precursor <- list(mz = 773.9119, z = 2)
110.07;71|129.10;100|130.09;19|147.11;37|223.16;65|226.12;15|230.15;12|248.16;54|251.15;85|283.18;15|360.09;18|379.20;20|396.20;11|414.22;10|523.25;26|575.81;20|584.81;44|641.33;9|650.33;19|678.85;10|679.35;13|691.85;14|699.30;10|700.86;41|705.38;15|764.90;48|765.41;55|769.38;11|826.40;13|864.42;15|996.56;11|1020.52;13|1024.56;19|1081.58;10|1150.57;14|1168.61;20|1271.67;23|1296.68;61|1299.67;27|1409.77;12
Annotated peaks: y1 at 147.11, y2 at 248.16, y3 at 379.20, y5 at 523.25, y7 at 679.35, y10 at 864.42, y11 at 1020.52, y13 at 1296.68, y14 at 1409.77, y14²⁺ at 705.38, b2 at 251.15, b3 at 414.22, b10 at 1024.56, b11 at 1081.58, b12 at 1168.61, b12²⁺ at 584.81, b13 at 1299.67, b13²⁺ at 650.33, b14²⁺ at 700.86, y1-H2O at 129.10, y1-NH3 at 130.09, y2-H2O at 230.15, b3-H2O at 396.20, b12-H2O²⁺ at 575.81, b13-H2O²⁺ at 641.33, b14-H2O²⁺ at 691.85, a2 at 223.16, a13 at 1271.67, precursor-H2O²⁺ at 764.90, precursor-NH3²⁺ at 765.41, immonium H at 110.07
Peptide: HLYLRGGAGVGSMTK
Estimated confidence: secure
Molecular formula: C67H111N21O19S
Calculated monoisotopic mass: 1545.8086 Da
Precursor error: +0.4 ppm
Matched intensity: 89%
Cleavages seen: 11 of 14
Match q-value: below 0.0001
Source protein: Small ribosomal subunit protein eS19 (Rps19, Q9CZX8)
Position in protein: 63-77
Precursor neutral mass: 1545.809 Da
Order not shown by the fragments: G6-A8, G9-V10

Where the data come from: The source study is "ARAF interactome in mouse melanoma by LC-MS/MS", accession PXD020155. Material from Mus musculus was analysed. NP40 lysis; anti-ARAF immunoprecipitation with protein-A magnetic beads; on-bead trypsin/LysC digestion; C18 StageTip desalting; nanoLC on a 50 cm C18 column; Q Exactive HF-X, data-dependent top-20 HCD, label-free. Sample conditions: strain: NRAS-mutated mouse melanoma cells; material: cultured melanoma cells; medium: HAM F-12 with 10% fetal bovine serum; extract: anti-ARAF immunoprecipitation, on-bead tryptic digest. The protease used was trypsin. Instrument: Q Exactive HF-X (fragmentation by HCD).